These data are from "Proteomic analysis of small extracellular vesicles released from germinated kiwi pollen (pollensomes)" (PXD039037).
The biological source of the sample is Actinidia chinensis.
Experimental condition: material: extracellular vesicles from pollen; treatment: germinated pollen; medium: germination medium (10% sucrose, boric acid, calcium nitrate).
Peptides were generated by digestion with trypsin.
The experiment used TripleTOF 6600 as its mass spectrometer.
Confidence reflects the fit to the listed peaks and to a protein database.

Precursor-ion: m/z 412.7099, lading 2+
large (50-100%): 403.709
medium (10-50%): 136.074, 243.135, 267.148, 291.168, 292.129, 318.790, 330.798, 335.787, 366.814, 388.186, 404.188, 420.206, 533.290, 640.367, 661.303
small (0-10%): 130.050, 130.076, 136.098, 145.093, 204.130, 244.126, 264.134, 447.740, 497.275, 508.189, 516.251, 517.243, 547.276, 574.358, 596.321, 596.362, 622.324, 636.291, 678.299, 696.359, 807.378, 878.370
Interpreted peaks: immonium Y 136.074, y2 204.130, internal-LE 243.135, a2 264.134, y5 2+ 267.148, y3 291.168, b2 292.129, b3-NH3 388.186, prec-H2O 2+ 403.709, prec-NH3 2+ 404.188, y4 420.206, b4-H2O 516.251, y5 533.290, b6 678.299, y6 696.359
Rank 1: QYLESGK
Conf.: almost certain, 99%
Monoisotopic mass: 823.4076 Da
Precursor error: -2.8 ppm
Matched intensity: 65%